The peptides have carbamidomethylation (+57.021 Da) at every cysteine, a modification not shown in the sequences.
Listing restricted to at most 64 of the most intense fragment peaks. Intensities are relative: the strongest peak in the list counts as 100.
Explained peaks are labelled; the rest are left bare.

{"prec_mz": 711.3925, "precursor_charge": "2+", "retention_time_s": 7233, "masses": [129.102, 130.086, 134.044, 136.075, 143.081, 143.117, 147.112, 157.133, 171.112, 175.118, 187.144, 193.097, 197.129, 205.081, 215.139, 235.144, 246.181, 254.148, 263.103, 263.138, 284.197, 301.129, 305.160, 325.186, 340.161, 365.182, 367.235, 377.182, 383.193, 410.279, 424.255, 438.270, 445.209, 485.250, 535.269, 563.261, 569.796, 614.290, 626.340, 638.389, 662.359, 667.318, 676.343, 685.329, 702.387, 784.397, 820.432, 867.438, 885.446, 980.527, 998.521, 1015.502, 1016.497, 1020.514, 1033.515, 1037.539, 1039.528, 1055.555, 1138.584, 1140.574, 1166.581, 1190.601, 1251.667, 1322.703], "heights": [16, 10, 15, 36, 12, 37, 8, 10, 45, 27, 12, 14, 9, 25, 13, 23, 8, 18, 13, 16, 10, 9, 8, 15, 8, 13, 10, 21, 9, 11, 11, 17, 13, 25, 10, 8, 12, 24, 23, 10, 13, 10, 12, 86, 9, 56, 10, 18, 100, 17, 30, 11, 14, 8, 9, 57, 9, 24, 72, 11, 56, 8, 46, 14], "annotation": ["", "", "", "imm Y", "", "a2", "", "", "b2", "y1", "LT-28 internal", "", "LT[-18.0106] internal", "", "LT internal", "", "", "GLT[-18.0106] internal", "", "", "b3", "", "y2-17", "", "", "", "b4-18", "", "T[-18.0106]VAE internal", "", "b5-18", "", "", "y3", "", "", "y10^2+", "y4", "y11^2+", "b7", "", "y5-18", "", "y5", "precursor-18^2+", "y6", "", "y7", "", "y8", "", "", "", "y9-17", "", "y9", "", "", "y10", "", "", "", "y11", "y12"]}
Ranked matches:
#1 VALTGLT[-18.0106]VAEYFR, 0.65
#2 VALT[-18.0106]GLTVAEYFR, 0.05
#3 anything else, 0.30

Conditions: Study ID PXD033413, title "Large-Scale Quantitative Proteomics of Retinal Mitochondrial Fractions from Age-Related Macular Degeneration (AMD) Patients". Origin (species): Homo sapiens. Conditions of this sample: material: retinal pigment epithelium, organelle-enriched fraction; clinical group: early AMD (Minnesota Grading System stage 2). The proteins were cleaved with trypsin. Measured on Orbitrap Fusion Lumos.